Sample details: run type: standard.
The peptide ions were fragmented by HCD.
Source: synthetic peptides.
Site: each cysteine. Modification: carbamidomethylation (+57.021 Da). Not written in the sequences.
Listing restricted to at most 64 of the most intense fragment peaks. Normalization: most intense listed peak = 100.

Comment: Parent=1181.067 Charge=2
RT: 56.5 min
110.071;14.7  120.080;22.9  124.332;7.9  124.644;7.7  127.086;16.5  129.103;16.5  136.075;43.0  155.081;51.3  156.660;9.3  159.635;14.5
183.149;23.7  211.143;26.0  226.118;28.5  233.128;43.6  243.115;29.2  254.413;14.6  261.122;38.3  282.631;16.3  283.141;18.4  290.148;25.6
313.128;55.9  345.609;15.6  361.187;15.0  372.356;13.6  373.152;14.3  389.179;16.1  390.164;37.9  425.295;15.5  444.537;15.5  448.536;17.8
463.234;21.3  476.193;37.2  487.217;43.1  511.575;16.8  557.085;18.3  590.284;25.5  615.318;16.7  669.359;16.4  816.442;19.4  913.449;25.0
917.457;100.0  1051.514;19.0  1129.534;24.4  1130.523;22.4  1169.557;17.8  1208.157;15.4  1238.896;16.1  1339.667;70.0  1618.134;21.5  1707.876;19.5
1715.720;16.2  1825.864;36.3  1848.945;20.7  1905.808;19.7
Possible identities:
- GPYFAPPYEPLPDGVRFFYE (prob. 0.90)
PTMs: none | Intensity explained: 37% | Bonds covered: 5 of 19
Marked peaks: y7 (917.46), y11 (1339.67), b2 (155.08), internal-PPYE (487.22), Y immonium (136.08), internal-PYE (390.16), y15 (1825.86), a3 (290.15), y15^2 (913.45), y9 (1129.53), F immonium (120.08), a2 (127.09)